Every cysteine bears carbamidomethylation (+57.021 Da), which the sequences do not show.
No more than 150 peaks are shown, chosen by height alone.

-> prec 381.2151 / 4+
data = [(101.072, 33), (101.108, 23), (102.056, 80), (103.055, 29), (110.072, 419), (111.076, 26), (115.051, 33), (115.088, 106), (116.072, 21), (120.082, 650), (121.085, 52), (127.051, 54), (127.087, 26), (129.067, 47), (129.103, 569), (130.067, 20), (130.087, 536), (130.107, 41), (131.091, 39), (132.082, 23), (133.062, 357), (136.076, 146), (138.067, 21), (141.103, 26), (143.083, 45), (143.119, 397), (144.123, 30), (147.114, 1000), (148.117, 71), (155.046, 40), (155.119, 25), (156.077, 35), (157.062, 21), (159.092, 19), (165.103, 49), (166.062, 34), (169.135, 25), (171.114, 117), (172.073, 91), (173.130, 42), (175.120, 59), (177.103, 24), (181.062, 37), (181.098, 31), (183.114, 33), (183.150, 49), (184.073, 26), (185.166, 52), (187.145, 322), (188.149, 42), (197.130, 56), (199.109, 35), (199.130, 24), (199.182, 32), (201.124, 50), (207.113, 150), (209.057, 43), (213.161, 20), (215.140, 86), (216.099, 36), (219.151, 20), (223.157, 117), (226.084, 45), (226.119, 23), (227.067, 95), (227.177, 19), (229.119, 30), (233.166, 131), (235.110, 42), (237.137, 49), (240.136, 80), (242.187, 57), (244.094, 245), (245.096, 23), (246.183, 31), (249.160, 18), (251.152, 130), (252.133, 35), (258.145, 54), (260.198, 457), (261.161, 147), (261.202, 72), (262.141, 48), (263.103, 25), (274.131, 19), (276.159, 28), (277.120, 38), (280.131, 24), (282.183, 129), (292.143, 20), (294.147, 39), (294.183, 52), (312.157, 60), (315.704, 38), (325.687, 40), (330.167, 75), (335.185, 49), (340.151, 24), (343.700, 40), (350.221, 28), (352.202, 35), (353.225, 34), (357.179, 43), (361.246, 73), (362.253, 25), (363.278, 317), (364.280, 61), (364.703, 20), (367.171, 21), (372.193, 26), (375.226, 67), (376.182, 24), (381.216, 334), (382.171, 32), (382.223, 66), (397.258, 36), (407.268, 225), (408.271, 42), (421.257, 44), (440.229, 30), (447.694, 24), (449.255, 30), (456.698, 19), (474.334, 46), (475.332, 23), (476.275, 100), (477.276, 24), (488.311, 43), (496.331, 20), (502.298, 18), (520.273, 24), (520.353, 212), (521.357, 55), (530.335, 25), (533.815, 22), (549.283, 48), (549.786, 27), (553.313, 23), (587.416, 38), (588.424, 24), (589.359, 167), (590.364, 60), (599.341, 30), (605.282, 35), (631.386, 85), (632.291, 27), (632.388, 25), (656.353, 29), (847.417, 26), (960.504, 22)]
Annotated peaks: 147.114 y1+; 276.159 y2+; 375.226 y3+; 605.282 y5+; 847.417 y7+; 960.504 y8+; 549.283 y9++; 656.353 y11++; 129.103 y1-H2O+; 130.087 y1-NH3+; 258.145 y2-H2O+; 130.067 y2-NH3++; 294.183 b3-H2O+; 407.268 b4-H2O+; 183.150 a2+; 381.216 precursor++++; 352.202 int TLH; 449.255 int PTLH; 101.108 imm(K); 102.056 imm(E); 110.072 imm(H); 111.076 imm(H) iso1; 130.107 y1-H2O+ iso1; 131.091 y1-NH3+ iso1; 148.117 y1+ iso1; 408.271 b4-H2O+ iso1; 549.786 y9++ iso1
Rank 1: LPTLHLNKDDVEK
Probability correct: 0.99
Next best: -
Modified residues: none | Molecular formula: C67H112N18O22 | Calculated monoisotopic mass: 1520.8199 Da | Precursor error: +7.5 ppm | Explained intensity: 32% | Source protein: 5'-3' exoribonuclease 1 (KEM1, A0A1D8PFP3) | Position in protein: 418-430 | Taxon: Candida albicans | Residues whose order the peaks leave open: L1-P2, T3-L4, N7-K8

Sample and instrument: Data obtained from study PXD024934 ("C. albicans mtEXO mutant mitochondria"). The sample analysed here came from Candida albicans. Experimental condition: material: isolated mitochondria; extract: FASP trypsin digest. Proteins were subjected to digestion with trypsin. Instrument: LTQ Orbitrap Elite (fragmentation by HCD).